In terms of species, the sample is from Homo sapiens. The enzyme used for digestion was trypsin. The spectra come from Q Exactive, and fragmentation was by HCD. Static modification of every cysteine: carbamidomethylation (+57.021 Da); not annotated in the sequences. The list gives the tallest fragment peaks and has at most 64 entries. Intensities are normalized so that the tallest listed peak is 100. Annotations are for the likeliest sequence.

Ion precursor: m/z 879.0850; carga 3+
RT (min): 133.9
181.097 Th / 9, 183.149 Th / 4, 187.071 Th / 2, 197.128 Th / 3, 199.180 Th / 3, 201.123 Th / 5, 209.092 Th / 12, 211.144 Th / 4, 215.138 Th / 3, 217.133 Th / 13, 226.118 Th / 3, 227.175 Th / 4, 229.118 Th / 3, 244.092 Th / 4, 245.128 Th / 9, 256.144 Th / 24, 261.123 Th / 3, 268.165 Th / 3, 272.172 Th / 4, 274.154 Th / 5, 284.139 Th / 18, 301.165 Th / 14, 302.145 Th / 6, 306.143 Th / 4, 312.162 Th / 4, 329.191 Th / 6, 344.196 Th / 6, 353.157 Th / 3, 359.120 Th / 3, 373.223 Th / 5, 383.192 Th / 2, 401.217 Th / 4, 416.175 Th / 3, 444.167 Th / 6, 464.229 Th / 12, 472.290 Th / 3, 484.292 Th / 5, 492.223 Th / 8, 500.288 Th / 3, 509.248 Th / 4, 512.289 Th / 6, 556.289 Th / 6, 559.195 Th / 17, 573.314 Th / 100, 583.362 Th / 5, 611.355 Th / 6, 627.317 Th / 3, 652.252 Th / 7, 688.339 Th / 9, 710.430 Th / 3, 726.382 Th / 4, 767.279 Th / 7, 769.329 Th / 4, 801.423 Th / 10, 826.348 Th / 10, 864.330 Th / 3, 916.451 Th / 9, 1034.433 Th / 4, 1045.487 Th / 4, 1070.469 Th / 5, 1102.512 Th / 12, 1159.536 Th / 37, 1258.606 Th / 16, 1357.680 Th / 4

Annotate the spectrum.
[(272.172, "y2"), (329.191, "y3"), (573.314, "y5"), (688.339, "y6"), (801.423, "y7"), (401.217, "y7++"), (916.451, "y8"), (1045.487, "y9"), (1102.512, "y10"), (1159.536, "y11"), (1258.606, "y12"), (1357.680, "y13"), (209.092, "b2"), (306.143, "b3"), (492.223, "b4"), (652.252, "b5"), (767.279, "b6"), (864.330, "b7"), (1034.433, "b9"), (312.162, "y3-NH3"), (556.289, "y5-NH3"), (181.097, "a2"), (464.229, "a4"), (183.149, "int(PL-CO)"), (187.071, "int(GE)"), (201.123, "int(DL-CO)"), (211.144, "int(PL)"), (217.133, "int(PF-CO)"), (229.118, "int(DL)"), (244.092, "int(GGE)"), (245.128, "int(PF)"), (256.144, "int(PW-CO)"), (268.165, "int(PLG)"), (284.139, "int(PW)"), (344.196, "int(PFV)"), (359.120, "int(GGED)"), (383.192, "int(DPLG)"), (444.167, "int(PWC)"), (500.288, "int(PFVVG)"), (512.289, "int(PLGPF)"), (559.195, "int(PWCD)"), (611.355, "int(PLGPFV)"), (769.329, "int(PWCDPL)")]

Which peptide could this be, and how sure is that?
(pyro)-QPPWCDPLGPFVVGGEDLDPFGPR (99%)